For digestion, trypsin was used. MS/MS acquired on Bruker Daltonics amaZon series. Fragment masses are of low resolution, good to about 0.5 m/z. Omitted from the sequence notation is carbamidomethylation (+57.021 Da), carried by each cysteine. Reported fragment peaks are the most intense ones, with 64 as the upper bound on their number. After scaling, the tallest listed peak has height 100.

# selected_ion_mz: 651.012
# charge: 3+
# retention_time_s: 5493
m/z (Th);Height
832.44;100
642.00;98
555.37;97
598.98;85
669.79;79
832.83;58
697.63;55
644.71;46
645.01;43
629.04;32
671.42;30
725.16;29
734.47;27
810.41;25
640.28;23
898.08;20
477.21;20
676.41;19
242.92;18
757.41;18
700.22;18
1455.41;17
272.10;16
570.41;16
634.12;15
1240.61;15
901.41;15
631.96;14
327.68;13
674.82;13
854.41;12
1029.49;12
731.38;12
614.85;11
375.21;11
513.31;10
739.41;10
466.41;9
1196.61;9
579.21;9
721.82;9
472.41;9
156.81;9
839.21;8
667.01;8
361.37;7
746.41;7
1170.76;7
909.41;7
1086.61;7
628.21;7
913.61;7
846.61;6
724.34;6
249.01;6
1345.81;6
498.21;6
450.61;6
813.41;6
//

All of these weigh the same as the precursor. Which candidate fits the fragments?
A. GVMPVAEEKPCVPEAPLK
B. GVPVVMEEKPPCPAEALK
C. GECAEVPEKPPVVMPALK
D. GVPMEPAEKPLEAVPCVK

GVMPVAEEKPCVPEAPLK (A).

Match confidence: 98%
Peak labels:
mz,ion
327.68,y6^2+
466.41,y12^3+ or b5-H2O
555.37,b6
598.98,y16^3+
634.12,y11^2+
640.28,b12-H2O^2+
645.01,parent-H2O^3+
697.63,b13^2+
734.47,y13^2+
813.41,b8
832.44,y15^2+
846.61,b16^2+
898.08,y16^2+
913.61,y8